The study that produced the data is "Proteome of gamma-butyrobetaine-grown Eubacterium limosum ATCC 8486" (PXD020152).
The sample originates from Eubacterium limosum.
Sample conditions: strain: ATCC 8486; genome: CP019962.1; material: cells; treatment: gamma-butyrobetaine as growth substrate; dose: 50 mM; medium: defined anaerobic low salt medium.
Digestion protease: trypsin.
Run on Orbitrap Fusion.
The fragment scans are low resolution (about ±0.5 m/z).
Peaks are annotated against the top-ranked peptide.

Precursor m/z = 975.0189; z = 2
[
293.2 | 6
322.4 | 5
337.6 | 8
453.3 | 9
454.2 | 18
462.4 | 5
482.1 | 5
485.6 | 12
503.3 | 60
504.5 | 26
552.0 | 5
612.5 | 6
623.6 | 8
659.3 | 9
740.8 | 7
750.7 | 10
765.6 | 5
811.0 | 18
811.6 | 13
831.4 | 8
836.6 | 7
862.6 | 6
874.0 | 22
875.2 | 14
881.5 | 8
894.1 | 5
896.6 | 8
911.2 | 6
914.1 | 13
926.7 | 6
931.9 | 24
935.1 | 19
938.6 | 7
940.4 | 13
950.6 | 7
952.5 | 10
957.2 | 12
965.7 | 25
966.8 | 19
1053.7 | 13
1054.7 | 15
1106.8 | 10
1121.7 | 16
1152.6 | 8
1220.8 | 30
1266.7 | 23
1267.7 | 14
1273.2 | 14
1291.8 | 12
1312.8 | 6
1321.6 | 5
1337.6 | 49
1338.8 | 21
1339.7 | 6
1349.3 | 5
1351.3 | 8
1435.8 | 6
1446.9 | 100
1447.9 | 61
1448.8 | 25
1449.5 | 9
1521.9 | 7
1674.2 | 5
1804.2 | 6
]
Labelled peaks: 503.3 is y5, 659.3 is y7, 938.6 is y10, 1053.7 is y11, 1152.6 is y12, 1266.7 is y13, 1337.6 is y14, 1521.9 is y16, 811.0 is y17^2, 612.5 is b7, 896.6 is b10, 1446.9 is b16, 836.6 is b19^2, 1054.7 is a12, 504.5 is y5+i, 1267.7 is y13+i, 1338.8 is y14+i, 1447.9 is b16+i
Best candidate: VGTAVAIANVDAHAGVPGAMK (confidence 0.99)
Modified residues: none | Chemical formula: C84H141N25O26S | Theoretical neutral mass: 1948.0200 Da | Error: +1.6 ppm | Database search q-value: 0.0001 | Observed mass: 1948.023 Da | Residues the ladder does not order: V1-A4, A6-I7, A12-A14, G15-V16, P17-A19, M20-K21